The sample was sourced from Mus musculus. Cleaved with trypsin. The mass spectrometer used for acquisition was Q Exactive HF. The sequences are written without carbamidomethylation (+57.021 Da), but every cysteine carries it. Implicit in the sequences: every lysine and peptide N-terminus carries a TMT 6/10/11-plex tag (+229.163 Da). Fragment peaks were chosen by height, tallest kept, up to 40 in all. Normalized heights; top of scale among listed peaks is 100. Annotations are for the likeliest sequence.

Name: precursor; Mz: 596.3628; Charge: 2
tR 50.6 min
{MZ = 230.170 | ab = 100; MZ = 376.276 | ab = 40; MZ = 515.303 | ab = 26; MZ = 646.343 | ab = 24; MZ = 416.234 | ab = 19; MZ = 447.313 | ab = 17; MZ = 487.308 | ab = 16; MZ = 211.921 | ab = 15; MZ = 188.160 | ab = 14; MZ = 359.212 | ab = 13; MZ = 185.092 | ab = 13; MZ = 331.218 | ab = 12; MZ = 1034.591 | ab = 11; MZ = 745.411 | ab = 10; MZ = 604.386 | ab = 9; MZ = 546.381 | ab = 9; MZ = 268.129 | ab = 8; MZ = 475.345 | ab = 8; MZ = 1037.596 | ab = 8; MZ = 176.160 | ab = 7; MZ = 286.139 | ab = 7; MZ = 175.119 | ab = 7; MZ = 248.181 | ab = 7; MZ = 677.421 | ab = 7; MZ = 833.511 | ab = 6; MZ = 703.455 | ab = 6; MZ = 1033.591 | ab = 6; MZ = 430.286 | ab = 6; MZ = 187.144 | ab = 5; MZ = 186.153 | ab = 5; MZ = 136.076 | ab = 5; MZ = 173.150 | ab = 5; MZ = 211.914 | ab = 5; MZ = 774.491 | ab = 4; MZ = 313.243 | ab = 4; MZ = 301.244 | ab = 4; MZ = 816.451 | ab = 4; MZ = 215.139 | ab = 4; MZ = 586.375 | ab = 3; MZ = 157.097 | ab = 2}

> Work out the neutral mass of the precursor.
A neutral mass of 1190.711 Da follows from (m/z − 1.00728) × 2.

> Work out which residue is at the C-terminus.
K (lysine).

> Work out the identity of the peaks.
{"y1 +K": 376.276, "y2 +A": 447.313, "y3 +V": 546.381, "y4 +M": 677.421, "y6 +GV": 833.511, "b1 +E": 359.212, "b2 +G": 416.234, "b3 +V": 515.303, "b4 +M": 646.343, "b5 +V": 745.411, "b6 +A": 816.451, "y2-NH3": 430.286, "a1": 331.218, "a3": 487.308, "int GV": 157.097, "tag ion": 230.170}

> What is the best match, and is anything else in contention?
EGVMVAK (prob. 99%)

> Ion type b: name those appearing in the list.
b1, b2, b3, b4, b5 and b6.

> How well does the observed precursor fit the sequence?
Calculated m/z 596.3622 implies an error of +1.0 ppm.

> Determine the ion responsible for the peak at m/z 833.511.
The peak at m/z 833.511 is assigned to y6, which represents the last 6 residues (GVMVAK), charge 1+.

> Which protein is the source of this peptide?
Plectin (Plec, Q9QXS1), residues 22 to 28 (not unique: other genes encoding it, 2).